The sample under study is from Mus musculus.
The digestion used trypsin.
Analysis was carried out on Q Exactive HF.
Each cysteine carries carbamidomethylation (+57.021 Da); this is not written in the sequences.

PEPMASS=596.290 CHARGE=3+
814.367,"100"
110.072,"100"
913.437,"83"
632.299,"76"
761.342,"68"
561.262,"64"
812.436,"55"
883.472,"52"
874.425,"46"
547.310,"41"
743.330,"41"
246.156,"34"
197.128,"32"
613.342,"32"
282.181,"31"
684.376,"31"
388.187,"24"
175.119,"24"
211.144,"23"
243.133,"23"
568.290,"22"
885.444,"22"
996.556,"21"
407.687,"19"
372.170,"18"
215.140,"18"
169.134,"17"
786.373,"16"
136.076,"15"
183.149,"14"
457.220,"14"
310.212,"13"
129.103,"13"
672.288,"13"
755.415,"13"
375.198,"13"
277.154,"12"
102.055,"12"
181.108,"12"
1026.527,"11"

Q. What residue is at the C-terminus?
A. R, arginine.

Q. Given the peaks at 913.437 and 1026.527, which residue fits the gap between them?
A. Here the gap is 113.090, a match for leucine or isoleucine (L/I) with its residue mass of 113.084.

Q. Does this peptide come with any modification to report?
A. Modifications to report: none.

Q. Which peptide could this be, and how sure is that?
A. RQEEEAAVLEAGEEAR
How sure: high

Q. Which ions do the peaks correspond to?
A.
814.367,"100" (b7)
110.072,"100" (?)
913.437,"83" (b8)
632.299,"76" (y6)
761.342,"68" (y7)
561.262,"64" (y5)
812.436,"55" (?)
883.472,"52" (?)
874.425,"46" (y8)
547.310,"41" (?)
743.330,"41" (b6)
246.156,"34" (y2)
197.128,"32" (?)
613.342,"32" (?)
282.181,"31" (?)
684.376,"31" (?)
388.187,"24" (?)
175.119,"24" (y1)
211.144,"23" (?)
243.133,"23" (internal-LE)
568.290,"22" (?)
885.444,"22" (a8)
996.556,"21" (?)
407.687,"19" (b7^2)
372.170,"18" (b6^2)
215.140,"18" (internal-LE-CO)
169.134,"17" (?)
786.373,"16" (a7)
136.076,"15" (?)
183.149,"14" (?)
457.220,"14" (b8^2)
310.212,"13" (?)
129.103,"13" (?)
672.288,"13" (b5)
755.415,"13" (?)
375.198,"13" (y3)
277.154,"12" (?)
102.055,"12" (Imm-E)
181.108,"12" (?)
1026.527,"11" (b9)
Probable second peptide in the scan: VPLAGAAGGPGIGR [z=2] - 197.128 b2, 310.212 b3, 613.342 y7, 684.376 y8, 755.415 y9, 812.436 y10, 883.472 y11, 996.556 y12